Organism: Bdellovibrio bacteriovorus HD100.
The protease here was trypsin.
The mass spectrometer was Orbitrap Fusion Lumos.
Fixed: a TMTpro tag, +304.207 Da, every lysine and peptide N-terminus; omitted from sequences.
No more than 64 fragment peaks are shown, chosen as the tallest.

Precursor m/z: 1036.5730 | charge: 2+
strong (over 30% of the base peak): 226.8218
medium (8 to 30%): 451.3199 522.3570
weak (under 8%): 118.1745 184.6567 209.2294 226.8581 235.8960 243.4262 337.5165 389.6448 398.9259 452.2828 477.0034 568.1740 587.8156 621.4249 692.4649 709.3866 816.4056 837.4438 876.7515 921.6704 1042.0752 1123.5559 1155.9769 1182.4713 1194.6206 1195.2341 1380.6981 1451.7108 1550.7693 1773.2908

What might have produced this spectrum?
FEQQQASAWAVAK, 0.99

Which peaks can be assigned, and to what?
y2 (522.3570) | y1 (451.3199) | y4 (692.4649) | y3 (621.4249) | b11 (1550.7693) | b3 (709.3866) | b8 (1194.6206) | b10 (1451.7108) | b9 (1380.6981) | b7 (1123.5559) | b4 (837.4438) | b1 (452.2828)

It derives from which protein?
Cys/Met metabolism lyase (PLP-dependent) (Bd1386, Q6MN74), residues 285 to 297.

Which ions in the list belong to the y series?
y1, y2, y3 and y4.

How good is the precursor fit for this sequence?
Taking 1036.5747 as the calculated m/z, the error equals -1.6 ppm.